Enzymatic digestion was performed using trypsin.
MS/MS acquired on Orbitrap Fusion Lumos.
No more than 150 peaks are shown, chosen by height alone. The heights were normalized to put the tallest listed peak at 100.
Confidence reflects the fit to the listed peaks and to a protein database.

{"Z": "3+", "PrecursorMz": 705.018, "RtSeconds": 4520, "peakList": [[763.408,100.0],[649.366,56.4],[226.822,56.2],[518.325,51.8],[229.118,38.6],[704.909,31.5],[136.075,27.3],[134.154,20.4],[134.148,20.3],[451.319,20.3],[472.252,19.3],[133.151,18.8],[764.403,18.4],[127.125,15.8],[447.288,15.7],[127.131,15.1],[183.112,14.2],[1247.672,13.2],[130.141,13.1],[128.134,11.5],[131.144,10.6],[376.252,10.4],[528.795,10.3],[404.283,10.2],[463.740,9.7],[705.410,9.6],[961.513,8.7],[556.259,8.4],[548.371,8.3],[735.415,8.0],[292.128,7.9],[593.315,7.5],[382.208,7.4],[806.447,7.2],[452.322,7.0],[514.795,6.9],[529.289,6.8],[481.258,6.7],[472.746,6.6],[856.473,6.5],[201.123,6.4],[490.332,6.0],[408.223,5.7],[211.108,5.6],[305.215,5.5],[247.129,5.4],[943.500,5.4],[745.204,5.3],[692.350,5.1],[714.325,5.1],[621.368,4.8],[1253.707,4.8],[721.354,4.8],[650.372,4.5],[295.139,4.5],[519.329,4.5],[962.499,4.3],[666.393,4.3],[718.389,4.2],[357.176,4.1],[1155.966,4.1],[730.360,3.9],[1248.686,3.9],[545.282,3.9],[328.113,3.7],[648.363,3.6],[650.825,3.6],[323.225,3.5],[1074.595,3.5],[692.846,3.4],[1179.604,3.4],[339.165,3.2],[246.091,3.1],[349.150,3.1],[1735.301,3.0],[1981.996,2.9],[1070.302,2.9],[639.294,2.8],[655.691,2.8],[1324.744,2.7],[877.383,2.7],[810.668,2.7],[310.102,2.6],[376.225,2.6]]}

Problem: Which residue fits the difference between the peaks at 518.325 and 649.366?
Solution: That is a gap of 131.041, so it matches methionine (M) (residue mass 131.040).

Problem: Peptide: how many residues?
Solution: Its length is 17 residues.

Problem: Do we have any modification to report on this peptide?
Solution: Affirmative: a TMTpro tag on the N-terminus.

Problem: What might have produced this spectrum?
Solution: [+304.2071]-AAAMNPTLEDTGYQVEV
ID confidence: secure, 99%

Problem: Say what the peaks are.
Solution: 127.125: reporter ion; 127.131: reporter ion; 128.134: reporter ion; 130.141: reporter ion; 131.144: reporter ion; 133.151: reporter ion; 134.148: reporter ion; 134.154: reporter ion; 136.075: Y immonium; 229.118: y2-H2O; 246.091: int MN; 247.129: y2; 292.128: int YQ; 305.215: cleaved tag; 339.165: int QVE-H2O; 349.150: int GYQ; 357.176: int QVE; 376.252: b1; 447.288: b2; 490.332: a3; 518.325: b3; 519.329: b3 13C; 556.259: y15^3; 621.368: a4; 649.366: b4; 650.372: b4 13C; 735.415: a5; 763.408: b5; 943.500: b7-H2O; 961.513: b7; 1074.595: b8